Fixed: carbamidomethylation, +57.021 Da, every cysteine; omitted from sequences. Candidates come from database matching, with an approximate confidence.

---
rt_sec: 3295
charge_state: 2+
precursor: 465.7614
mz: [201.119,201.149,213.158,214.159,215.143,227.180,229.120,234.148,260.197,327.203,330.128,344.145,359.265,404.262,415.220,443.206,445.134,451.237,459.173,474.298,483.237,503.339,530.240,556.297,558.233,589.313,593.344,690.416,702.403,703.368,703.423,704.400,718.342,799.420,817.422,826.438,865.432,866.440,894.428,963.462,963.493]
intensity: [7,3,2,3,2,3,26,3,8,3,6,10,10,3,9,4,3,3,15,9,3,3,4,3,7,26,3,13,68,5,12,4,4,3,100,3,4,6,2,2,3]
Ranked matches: {"IDIDDVIK": "99%"}
Modifications: none; Formula: C41H71N9O15; Monoisotopic mass: 929.5070 Da; Precursor mass error: +1.4 ppm; Observed mass: 929.508 Da; Order not fixed by the main ion series: I7-K8
Fragment matches: 817.422 y7, 702.403 y6, 229.120 b2, 589.313 y5, 459.173 int DIDD, 344.145 int DID, 359.265 y3, 474.298 y4, 260.197 y2, 330.128 int DDV, 799.420 y7-H2O, 213.158 int VI

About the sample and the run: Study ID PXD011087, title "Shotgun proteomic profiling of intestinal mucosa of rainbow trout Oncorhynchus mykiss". Sample organism: Oncorhynchus mykiss. The sample: material: posterior intestinal mucosa; treatment: Yersinia ruckeri biotype 2 (A7959-11) bath exposure; time: 3 days post exposure; extract: FASP tryptic digest. Digestion enzyme: trypsin. Data were collected on TripleTOF 5600.